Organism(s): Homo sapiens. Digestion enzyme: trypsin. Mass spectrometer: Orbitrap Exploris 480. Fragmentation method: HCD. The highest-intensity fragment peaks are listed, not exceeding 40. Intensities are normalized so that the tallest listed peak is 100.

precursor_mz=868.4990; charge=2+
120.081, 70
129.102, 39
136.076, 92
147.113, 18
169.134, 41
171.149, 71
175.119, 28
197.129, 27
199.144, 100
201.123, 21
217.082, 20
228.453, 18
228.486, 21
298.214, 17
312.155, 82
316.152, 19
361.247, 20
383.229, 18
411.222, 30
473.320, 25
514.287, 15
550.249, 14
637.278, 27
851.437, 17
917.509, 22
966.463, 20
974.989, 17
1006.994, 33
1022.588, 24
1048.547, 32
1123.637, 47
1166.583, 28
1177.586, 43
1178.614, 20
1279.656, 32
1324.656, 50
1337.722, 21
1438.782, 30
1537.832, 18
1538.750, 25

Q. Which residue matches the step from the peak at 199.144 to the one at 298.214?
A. The residue mass of valine (V) is 99.068, which matches the gap of 99.070.

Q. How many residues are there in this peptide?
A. It has 16 residues.

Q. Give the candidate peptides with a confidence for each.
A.
  VVVTDVTSNFLTVTIK: 99%

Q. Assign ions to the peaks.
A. 199.144 [b2]; 171.149 [a2]; 120.081 [imm. F]; 1123.637 [y10]; 129.102 [y1-H2O]; 1438.782 [y13]; 1022.588 [y9]; 1337.722 [y12]; 361.247 [y3]; 316.152 [VTD internal]; 147.113 [y1]; 298.214 [b3]; 514.287 [b5]

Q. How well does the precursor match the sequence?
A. Calc. m/z 868.4957, error +3.9 ppm.

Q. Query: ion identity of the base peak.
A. The m/z 199.144 peak is b2, meaning the first 2 residues (VV), charge 1+.

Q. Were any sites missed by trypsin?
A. No.

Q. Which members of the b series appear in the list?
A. b2, b3 and b5.